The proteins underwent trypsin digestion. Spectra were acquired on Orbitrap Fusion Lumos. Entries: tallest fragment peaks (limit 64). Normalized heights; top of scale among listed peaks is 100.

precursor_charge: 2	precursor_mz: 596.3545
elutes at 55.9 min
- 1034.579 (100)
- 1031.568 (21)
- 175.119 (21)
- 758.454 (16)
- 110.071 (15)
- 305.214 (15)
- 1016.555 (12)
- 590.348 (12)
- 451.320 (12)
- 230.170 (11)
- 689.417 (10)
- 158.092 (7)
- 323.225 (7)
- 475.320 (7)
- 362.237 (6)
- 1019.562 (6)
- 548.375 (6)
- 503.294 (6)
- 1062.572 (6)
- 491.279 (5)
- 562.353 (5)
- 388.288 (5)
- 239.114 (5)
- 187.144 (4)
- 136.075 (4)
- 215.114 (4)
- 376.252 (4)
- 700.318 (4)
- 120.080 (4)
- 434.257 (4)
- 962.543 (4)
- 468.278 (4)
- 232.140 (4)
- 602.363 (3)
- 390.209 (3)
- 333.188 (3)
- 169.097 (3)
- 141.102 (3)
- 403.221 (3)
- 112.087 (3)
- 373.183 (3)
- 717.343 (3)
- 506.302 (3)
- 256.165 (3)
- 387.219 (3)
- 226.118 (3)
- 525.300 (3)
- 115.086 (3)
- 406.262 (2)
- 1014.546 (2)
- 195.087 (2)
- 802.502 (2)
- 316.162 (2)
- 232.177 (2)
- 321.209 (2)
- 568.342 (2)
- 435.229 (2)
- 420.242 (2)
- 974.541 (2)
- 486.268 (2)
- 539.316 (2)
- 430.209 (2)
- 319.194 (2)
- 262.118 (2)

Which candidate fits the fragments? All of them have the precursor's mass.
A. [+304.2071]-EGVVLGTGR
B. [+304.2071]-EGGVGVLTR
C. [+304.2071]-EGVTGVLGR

(A)
Ion matches (b and y): 12 for A, 4 for B and 7 for C.

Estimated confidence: high
Fragment matches: 175.119 -> y1+, 758.454 -> y8+, 305.214 -> intact tag, 590.348 -> b3+, 689.417 -> b4+, 158.092 -> y1-NH3+, 503.294 -> y5+, 491.279 -> b2+, 562.353 -> a3+, 215.114 -> y2-NH3+, 434.257 -> b1+, 232.140 -> y2+, 602.363 -> y6+, 390.209 -> y4+, 333.188 -> y3+, 112.087 -> imm. R-NH3, 373.183 -> y4-NH3+, 256.165 -> internal GVV, 406.262 -> a1+, 802.502 -> b5+, 316.162 -> y3-NH3+, 486.268 -> y5-NH3+